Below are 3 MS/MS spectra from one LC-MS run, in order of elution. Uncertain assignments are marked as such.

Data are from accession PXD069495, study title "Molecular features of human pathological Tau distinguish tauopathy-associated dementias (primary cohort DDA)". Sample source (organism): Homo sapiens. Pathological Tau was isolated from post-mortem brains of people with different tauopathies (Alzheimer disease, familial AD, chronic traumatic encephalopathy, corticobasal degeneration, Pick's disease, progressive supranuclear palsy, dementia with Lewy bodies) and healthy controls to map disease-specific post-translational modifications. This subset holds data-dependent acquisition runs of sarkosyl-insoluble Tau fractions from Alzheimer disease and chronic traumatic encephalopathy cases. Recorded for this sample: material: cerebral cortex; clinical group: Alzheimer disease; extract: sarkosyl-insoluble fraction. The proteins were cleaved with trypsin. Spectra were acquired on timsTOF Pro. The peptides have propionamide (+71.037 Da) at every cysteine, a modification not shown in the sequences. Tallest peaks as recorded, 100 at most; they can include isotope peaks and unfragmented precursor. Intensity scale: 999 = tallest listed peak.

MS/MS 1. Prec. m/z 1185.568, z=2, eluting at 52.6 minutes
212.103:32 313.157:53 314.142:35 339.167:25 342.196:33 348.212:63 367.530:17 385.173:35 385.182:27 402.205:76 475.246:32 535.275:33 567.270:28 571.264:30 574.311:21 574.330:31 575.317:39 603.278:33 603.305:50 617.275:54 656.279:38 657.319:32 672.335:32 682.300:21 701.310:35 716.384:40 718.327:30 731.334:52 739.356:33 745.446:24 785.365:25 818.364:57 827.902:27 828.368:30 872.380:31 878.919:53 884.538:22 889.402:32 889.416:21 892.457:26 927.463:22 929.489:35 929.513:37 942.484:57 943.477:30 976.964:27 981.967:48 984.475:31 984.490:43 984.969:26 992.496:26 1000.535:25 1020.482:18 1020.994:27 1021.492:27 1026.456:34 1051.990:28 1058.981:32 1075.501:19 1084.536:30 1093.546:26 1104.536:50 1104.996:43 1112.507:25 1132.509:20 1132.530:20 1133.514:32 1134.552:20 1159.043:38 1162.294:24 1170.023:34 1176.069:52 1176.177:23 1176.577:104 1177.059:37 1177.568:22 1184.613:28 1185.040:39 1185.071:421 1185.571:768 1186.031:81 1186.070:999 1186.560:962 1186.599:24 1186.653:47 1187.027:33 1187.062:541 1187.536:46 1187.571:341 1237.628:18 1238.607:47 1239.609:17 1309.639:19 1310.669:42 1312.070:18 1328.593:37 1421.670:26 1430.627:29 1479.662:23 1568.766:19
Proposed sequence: QTTAPATMSTAASGTTM(ox)GLVEQAK picked at isotope +1
Match probability: 0.60
Runners-up: Q(deam)TTAPATMSTAASGTTM(ox)GLVEQAK, 0.10
The 1 Da shift has two readings: isotope or deamidation.
Peak labels under the best match:
212.103  b_2-H2O
313.157  b_3-H2O
385.173  b_4-NH3
402.205  b_4
475.246  y_4
574.311  y_5
575.317  y_5 iso1
872.380  b_9-NH3
889.402  b_9
984.475  y_20^2
984.969  y_20^2 iso1
992.496  y_9
1093.546  y_10
1104.536  a_12
1112.507  y_23-NH3^2
1132.530  b_12
1176.069  precursor-H2O^2
1176.577  precursor-NH3^2
1185.071  precursor^2
1185.571  precursor^2 iso1
1186.070  precursor^2 iso2
1237.628  y_12

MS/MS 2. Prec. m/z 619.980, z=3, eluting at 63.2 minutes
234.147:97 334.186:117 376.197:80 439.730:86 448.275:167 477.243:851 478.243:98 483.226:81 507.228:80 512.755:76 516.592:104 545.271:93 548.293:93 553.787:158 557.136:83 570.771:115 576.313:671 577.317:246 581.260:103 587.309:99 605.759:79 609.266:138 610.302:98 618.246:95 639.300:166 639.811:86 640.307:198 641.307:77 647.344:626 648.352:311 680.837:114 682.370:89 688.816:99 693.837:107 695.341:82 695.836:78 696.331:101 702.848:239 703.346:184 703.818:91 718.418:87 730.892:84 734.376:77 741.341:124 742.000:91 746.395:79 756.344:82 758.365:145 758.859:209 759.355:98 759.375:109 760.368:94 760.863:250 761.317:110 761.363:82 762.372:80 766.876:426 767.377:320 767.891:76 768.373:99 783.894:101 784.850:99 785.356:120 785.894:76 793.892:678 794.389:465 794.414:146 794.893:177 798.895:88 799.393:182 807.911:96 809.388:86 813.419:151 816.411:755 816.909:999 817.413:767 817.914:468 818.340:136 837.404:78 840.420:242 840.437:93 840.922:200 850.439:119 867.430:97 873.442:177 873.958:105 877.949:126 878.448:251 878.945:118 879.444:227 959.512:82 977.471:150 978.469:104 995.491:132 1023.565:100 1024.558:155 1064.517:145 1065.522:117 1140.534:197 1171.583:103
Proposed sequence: TGLPVHIN(deam)GCFAVTSNR
Match probability: 0.85
Cleavages seen: 8 of 16 | Protein match: Sacsin (SACS, Q9NZJ4)
Peak labels:
334.186  int PVH
376.197  y_3
477.243  y_4
478.243  y_4 iso1
570.771  y_10^2
576.313  y_5
577.317  y_5 iso1
647.344  y_6
648.352  y_6 iso1
718.418  b_7
793.892  y_14^2
794.389  y_14^2 iso1
794.414  y_7
794.893  y_14^2 iso2
816.411  b_8-NH3
817.413  b_8-NH3 iso1
850.439  y_15^2
873.442  b_9-NH3
1064.517  b_10
1065.522  b_10 iso1
1140.534  y_10

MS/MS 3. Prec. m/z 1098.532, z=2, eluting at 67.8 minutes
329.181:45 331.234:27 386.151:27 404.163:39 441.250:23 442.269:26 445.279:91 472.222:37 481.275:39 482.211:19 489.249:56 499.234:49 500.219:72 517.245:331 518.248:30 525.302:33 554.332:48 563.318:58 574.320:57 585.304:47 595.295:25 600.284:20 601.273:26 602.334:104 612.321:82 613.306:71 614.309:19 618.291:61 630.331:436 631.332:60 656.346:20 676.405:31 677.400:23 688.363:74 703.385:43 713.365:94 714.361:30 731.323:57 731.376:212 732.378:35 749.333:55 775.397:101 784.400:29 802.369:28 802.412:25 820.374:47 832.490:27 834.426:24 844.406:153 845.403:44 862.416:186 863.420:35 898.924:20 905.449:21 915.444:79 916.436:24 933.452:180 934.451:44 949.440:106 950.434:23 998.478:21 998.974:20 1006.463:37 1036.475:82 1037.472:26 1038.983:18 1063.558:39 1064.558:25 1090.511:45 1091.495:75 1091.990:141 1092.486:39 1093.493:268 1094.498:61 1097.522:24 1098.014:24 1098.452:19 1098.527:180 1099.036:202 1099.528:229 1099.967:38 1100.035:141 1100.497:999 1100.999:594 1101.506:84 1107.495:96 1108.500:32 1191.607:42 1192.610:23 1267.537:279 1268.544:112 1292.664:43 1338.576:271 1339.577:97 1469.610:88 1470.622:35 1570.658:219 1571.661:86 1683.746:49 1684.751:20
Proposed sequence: SLQNCCLTGAGCGVLSSTLR
Match probability: 0.90
Cleavages seen: 9 of 19 | Protein match: Ribonuclease inhibitor (RNH1, P13489)
Peak labels:
329.181  b_3
563.318  y_5
676.405  y_6
703.385  y_14^2
832.490  y_8
998.478  y_18^2
998.974  y_18^2 iso1
1063.558  y_10
1064.558  y_10 iso1
1098.527  precursor^2
1099.036  precursor^2 iso1
1099.528  precursor^2 iso2
1100.035  precursor^2 iso3
1191.607  y_12
1192.610  y_12 iso1
1292.664  y_13